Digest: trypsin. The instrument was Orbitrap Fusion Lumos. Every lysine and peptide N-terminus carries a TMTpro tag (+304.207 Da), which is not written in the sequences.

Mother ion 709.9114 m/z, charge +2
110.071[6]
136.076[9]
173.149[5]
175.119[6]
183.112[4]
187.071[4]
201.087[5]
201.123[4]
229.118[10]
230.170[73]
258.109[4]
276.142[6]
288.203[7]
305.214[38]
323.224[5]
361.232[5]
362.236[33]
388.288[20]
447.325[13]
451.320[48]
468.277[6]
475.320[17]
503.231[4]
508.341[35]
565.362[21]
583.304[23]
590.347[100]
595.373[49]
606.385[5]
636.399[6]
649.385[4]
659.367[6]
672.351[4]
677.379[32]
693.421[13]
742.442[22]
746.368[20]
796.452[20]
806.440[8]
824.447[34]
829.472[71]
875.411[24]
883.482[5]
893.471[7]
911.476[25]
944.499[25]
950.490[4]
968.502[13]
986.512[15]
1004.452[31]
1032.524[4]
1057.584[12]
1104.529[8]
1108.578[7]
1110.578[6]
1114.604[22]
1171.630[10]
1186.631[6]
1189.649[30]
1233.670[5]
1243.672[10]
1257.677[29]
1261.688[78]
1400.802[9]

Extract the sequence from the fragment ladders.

The precursor m/z of 709.9114 at charge 2+ translates to a neutral mass of 1417.808 Da.

y ladder (C-terminus first), start = water + proton (19.018):
y1 451.320: +432.302 = K(+304.21)
y2 508.341: +57.021 = G
y3 595.373: +87.032 = S
y4 742.442: +147.069 = F
y5 829.472: +87.030 = S
y6 944.499: +115.027 = D
y7 1057.584: +113.085 = L/I
From the last y ion to the intact peptide (MH+): 361.23 = G with the terminal +304.21

b ladder from the N-terminus, baseline proton = 1.007:
b1 362.236: +361.229 = G with the terminal +304.21
b2 475.320: +113.084 = L/I
b3 590.347: +115.027 = D
b4 677.379: +87.032 = S
b5 824.447: +147.068 = F
b6 911.476: +87.029 = S
b7 968.502: +57.026 = G
From the end of the b ladder to the whole peptide (MH+, less water): 432.30 = K(+304.21)

The matched peptide is GLDSFSGK, calculated mass 1417.806 Da. Telling L from I takes more than these masses.

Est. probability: 99%
Ion assignments:
b3: 590.347
y5: 829.472
y3: 595.373
y1: 451.320
whole tag: 305.214
y2: 508.341
b5: 824.447
b1: 362.236
b4: 677.379
y6: 944.499
b6: 911.476
y4: 742.442
a5: 796.452
b2: 475.320
b7: 968.502
a2: 447.325
y7: 1057.584
int(LD): 229.118
b5-H2O: 806.440
b6-H2O: 893.471
b4-H2O: 659.367
a6: 883.482
a4: 649.385
int(LD-CO): 201.123
b7-H2O: 950.490